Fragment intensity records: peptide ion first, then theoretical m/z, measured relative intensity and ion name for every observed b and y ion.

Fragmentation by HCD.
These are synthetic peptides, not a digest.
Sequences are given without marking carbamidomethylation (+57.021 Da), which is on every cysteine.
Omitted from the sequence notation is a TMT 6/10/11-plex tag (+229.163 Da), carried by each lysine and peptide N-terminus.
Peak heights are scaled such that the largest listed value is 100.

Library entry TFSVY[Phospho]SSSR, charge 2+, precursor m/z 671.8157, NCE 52
175.119 100 y1
262.151 17 y2
331.218 33 b1
349.183 9 y3
436.215 8 y4
478.286 23 b2
565.318 48 b3
664.387 12 b4
679.245 2 y5
778.313 1 y6

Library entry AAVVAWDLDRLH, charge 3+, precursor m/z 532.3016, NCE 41
156.077 22 y1
213.135 1 y3(2+)
269.161 4 y2
301.207 10 b1
327.190 2 y5(2+)
372.244 50 b2
425.262 12 y3
471.313 100 b3
540.289 11 y4
570.381 56 b4
641.418 29 b5
653.373 23 y5
663.872 4 b10(2+)
768.400 29 y6
942.525 3 b7
954.479 11 y7
1025.516 6 y8

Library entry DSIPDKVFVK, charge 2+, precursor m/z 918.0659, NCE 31
345.197 18 b1
376.276 45 y1
432.229 25 b2
475.344 12 y2
539.873 71 y5(2+)
545.313 73 b3
557.829 2 b6(2+)
607.363 4 b7(2+)
622.413 21 y3
645.913 67 y7(2+)
680.897 15 b8(2+)
702.455 9 y8(2+)
721.481 9 y4
730.432 25 b9(2+)
745.971 100 y9(2+)
757.393 44 b5
1078.739 47 y5
1114.651 9 b6
1193.766 4 y6
1213.719 17 b7
1290.819 86 y7
1360.788 11 b8
1403.903 5 y8
1459.856 17 b9
1490.935 10 y9

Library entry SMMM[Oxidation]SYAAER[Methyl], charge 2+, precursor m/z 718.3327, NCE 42
189.135 100 y1
317.202 44 b1
318.177 4 y2
389.214 4 y3
448.243 36 b2
460.251 7 y4
579.283 28 b3
623.315 16 y5
710.347 15 y6
726.319 4 b4
813.351 5 b5
976.414 1 b6
1047.451 2 b7

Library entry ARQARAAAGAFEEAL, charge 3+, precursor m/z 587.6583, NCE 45
132.102 100 y1
203.139 37 y2
229.158 3 b2(2+)
293.187 2 b3(2+)
301.207 9 b1
406.756 12 b5(2+)
442.275 4 b6(2+)
457.308 7 b2
477.793 6 b7(2+)
513.312 10 b8(2+)
541.823 71 b9(2+)
577.341 80 b10(2+)
585.367 2 b3
650.875 27 b11(2+)
656.404 4 b4
715.397 30 b12(2+)
779.918 6 b13(2+)
1082.638 2 b9
1153.675 2 b10

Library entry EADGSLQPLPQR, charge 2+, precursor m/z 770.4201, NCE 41
175.119 84 y1
303.178 6 y2
359.213 75 b1
400.230 63 y3
430.250 25 b2
513.314 6 y4
545.277 82 b3
602.298 25 b4
610.367 43 y5
689.330 100 b5
738.426 6 y6
802.414 49 b6
851.510 6 y7
930.473 59 b7
938.542 4 y8
995.563 65 y9
1027.526 3 b8
1110.590 7 y10
1140.610 3 b9
1181.627 15 y11

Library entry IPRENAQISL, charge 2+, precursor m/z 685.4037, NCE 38
132.102 8 y1
219.134 28 y2
332.218 3 y3
343.254 47 b1
420.250 7 b5(2+)
455.769 10 b6(2+)
519.798 100 b7(2+)
576.340 29 b8(2+)
596.408 1 b3
619.856 22 b9(2+)
839.494 2 b5
910.531 5 b6
930.500 1 y8
1027.553 33 y9
1038.589 17 b7
1151.673 2 b8

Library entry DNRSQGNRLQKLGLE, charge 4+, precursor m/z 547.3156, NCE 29
148.060 6 y1
261.145 2 y2
308.174 5 b3(2+)
345.197 63 b1
351.690 1 b4(2+)
386.537 2 b8(3+)
431.250 1 y4
459.240 1 b2
614.688 100 y14(3+)
678.912 3 y10(2+)
742.941 1 y11(2+)
786.457 4 y12(2+)

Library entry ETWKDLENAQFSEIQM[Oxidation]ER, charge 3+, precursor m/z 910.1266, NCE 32
175.119 27 y1
359.213 18 b1
559.816 100 b5(2+)
616.358 18 b6(2+)
680.879 45 b7(2+)
737.901 55 b8(2+)
773.419 36 b9(2+)
837.449 64 b10(2+)
908.414 9 y7
910.983 27 b11(2+)
954.499 9 b12(2+)
1019.020 36 b13(2+)
1055.483 9 y8
1075.562 18 b14(2+)

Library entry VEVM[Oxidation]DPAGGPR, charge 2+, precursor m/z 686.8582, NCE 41
175.119 3 y1
229.130 1 y5(2+)
272.172 3 y2
329.193 2 y3
329.239 15 b1
386.215 2 y4
457.252 1 y5
458.281 21 b2
554.305 100 y6
557.350 9 b3
669.331 1 y7
819.412 2 b5

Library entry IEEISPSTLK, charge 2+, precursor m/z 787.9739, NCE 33
343.254 87 b1
376.276 100 y1
387.750 2 y5(2+)
472.297 62 b2
489.360 26 y2
590.407 14 y3
601.339 92 b3
677.440 7 y4
714.424 50 b4
774.492 72 y5
801.456 49 b5
861.524 45 y6
974.608 15 y7
985.540 4 b7
1086.588 6 b8
1103.651 9 y8
1199.672 5 b9
1232.694 14 y9

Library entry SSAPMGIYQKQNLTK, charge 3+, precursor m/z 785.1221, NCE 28
317.202 33 b1
376.276 100 y1
404.234 33 b2
475.271 100 b3
477.323 33 y2
659.416 33 y7(2+)
740.948 67 y8(2+)
760.386 33 b6
761.429 67 b10(2+)
940.047 67 y12(2+)